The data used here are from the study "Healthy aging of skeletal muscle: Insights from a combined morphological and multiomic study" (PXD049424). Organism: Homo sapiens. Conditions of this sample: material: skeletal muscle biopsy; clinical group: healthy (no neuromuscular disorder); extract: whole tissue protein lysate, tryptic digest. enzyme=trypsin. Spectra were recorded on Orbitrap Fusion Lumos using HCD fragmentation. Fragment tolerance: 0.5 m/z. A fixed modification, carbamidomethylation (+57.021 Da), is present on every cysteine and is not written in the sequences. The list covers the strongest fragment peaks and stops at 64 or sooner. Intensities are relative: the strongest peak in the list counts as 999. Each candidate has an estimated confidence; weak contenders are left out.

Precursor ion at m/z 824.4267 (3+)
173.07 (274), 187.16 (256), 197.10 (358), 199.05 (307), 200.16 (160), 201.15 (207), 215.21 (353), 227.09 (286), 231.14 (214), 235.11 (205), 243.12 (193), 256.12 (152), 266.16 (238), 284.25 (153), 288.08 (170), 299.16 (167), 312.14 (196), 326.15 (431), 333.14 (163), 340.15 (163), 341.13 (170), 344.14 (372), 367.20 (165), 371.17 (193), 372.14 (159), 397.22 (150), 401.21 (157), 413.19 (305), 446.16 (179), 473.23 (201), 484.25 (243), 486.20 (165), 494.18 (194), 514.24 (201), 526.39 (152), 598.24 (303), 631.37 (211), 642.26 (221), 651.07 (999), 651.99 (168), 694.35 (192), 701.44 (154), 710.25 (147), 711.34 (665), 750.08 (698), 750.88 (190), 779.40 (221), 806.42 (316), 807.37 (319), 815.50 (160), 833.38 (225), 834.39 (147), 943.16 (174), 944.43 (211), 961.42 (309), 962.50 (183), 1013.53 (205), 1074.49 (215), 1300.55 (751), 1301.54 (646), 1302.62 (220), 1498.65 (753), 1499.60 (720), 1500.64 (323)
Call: ITELESVSLPTPEIQSDFLHSK at M+1 0.90
PTMs: none; Molecular formula: C110H176N26O38; Calculated mass: 2469.2639 Da; Share of listed intensity explained: 50%; Source protein: Isoform 4 of Microtubule-associated protein 4 (MAP4, P27816-4); Species: Homo sapiens; Order not fixed by the main ion series: I1-T2, L4-E5, S6-S8, P12-E13, S16-D17, H20-K22
Assignments:
651.07 y11++
1498.65 y13
1300.55 y11
1499.60 y13 iso1
750.08 y13++
1301.54 y11 iso1
326.15 b3-H2O
344.14 b3
197.10 b2-H2O
215.21 b2
806.42 y14++
961.42 y8
187.16 a2
484.25 y4
833.38 y7
1074.49 y9
631.37 y5
944.43 y8-NH3
371.17 y3
962.50 y8 iso1
943.16 y17++
701.44 y12++
834.39 y7 iso1